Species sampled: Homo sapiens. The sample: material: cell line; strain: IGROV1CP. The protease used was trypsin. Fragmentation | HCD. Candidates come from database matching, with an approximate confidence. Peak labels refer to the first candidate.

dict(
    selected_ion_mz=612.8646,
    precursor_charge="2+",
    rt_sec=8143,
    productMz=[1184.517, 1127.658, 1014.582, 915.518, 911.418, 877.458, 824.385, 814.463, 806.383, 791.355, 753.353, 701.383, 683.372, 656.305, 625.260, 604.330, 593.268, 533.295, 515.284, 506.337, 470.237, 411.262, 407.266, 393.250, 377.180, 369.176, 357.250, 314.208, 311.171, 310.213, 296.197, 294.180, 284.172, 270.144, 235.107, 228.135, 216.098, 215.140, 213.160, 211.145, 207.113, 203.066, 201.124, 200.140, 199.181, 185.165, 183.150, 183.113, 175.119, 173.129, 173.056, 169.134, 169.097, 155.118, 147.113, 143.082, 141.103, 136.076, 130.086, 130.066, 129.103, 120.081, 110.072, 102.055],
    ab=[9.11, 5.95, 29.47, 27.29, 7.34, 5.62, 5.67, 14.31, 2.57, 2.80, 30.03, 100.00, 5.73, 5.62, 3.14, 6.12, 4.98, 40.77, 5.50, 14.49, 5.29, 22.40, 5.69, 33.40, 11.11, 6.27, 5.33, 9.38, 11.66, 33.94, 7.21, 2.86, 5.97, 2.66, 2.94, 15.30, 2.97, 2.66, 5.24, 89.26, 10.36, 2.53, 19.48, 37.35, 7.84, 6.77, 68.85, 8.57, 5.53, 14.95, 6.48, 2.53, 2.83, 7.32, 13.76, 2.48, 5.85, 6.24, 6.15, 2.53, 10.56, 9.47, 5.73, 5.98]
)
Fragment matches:
y7: 701.383
b2: 211.145
a2: 183.150
y5: 533.295
b3: 310.213
b4-H2O: 393.250
y10: 1014.582
y9: 915.518
b4: 411.262
int. VT: 201.124
int. VT-CO: 173.129
b5-H2O: 506.337
y8: 814.463
y1: 147.113
y1-H2O: 129.103
int. LVT: 314.208
int. VT-H2O: 183.113
int. LVT-H2O: 296.197
int. LV-CO: 185.165
y1-NH3: 130.086
y6: 604.330
y11: 1127.658
int. PA-CO: 141.103
y7-H2O: 683.372
y5-H2O: 515.284
int. LV: 213.160
int. PA: 169.097
int. TI: 215.140
int. APT: 270.144
Possible peptides:
1) PLVTIPAPTSTK [high]
PTMs: none
Formula: C56H97N13O17
Calculated monoisotopic mass: 1223.7125 Da
Mass error: +1.7 ppm
Explained intensity: 70%
Bond coverage: 8 of 11
Protein match: Ras-associated and pleckstrin homology domains-containing protein 1 (RAPH1, Q70E73)
Residues: 781-792
Protein's organism: Homo sapiens
Stretches of unproven order: P8-T11